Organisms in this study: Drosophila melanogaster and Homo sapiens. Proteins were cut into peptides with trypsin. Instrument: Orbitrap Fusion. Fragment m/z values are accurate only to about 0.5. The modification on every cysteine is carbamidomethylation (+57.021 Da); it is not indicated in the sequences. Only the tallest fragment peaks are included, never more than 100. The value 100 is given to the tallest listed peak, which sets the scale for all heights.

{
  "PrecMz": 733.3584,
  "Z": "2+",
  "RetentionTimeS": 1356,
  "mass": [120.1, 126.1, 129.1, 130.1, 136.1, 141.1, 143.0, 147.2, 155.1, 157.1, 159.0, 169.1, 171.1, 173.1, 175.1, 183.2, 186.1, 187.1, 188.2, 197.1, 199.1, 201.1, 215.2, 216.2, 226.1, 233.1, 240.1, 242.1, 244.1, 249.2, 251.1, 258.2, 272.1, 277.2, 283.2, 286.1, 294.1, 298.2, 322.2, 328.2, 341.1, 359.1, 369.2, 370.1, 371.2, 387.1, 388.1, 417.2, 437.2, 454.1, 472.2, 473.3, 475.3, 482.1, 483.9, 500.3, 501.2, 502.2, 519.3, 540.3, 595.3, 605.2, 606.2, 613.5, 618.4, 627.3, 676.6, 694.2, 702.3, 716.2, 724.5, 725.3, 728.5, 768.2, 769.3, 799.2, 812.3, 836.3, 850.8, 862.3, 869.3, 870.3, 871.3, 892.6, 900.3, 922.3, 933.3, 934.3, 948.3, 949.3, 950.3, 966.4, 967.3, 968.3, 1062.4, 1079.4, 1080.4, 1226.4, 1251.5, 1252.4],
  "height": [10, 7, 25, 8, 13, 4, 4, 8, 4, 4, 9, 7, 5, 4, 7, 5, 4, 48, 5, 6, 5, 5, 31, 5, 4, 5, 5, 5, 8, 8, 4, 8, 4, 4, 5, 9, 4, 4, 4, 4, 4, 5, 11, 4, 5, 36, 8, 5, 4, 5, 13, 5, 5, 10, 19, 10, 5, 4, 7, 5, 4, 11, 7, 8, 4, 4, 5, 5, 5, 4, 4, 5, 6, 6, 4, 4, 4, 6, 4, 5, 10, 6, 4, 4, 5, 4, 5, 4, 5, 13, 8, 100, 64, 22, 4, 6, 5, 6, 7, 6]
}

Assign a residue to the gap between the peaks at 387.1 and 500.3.
The distance between the peaks is 113.2, which fits the residue mass of leucine or isoleucine (L/I), 113.1.

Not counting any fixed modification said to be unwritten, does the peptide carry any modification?
The answer is no.

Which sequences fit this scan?
TLGDIPTYGMAGNR
Est. probability: 99%

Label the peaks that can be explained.
  136.1 Imm-Y
  157.1 y1-H2O
  175.1 y1
  187.1 a2
  197.1 b2-H2O
  215.2 b2
  244.1 a3
  328.2 y3-H2O
  359.1 a4
  369.2 b4-H2O
  387.1 b4
  388.1 b4 isotope
  417.2 y4
  472.2 a5
  482.1 b5-H2O
  483.9 y9++
  500.3 b5
  605.2 y6
  869.3 y8
  870.3 y8 isotope
  949.3 y9-NH3
  950.3 y9-NH3 isotope
  966.4 y9
  967.3 y9 isotope
  1079.4 y10
  1080.4 y10 isotope
  1251.5 y12
  1252.4 y12 isotope

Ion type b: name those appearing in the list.
b2, b4 and b5.